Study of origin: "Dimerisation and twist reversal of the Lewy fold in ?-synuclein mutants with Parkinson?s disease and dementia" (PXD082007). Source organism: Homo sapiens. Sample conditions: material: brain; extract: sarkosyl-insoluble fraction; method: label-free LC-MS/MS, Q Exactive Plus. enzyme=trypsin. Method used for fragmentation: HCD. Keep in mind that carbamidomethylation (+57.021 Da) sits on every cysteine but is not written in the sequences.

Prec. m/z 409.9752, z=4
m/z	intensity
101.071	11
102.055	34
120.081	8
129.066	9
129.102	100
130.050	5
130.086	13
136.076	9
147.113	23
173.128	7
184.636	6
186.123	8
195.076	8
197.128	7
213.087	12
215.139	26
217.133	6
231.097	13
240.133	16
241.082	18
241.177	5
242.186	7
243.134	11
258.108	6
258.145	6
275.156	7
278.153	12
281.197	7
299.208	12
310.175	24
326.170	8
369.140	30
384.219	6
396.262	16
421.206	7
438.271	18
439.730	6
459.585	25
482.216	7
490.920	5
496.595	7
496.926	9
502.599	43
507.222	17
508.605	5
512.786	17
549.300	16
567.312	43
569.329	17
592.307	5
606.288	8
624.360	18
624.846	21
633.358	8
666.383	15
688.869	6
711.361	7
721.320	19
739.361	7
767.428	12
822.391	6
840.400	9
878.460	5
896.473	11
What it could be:
#1 LEEQLKETVEKYK 99%
Mods: none
Theoretical neutral mass: 1635.8720 Da
Explained intensity: 53%
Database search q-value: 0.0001
Observed mass: 1635.872 Da
Residues whose order the peaks leave open: none
Peak assignments: y1 (147.113), y2 (310.175), y3 (438.271), y4 (567.312), y5 (666.383), y6 (767.428), y6++ (384.219), y7 (896.473), y8++ (512.786), y9++ (569.329), y10++ (633.358), y12+++ (508.605), b2 (243.134), y1-H2O (129.102), y1-NH3 (130.086), y4-H2O (549.300), y4-H2O++ (275.156), y7-H2O (878.460), y7-H2O++ (439.730), y10-NH3++ (624.846), y11-H2O++ (688.869), a2 (215.139), internal EKY (421.206), immonium Q (101.071), immonium E (102.055), immonium Y (136.076)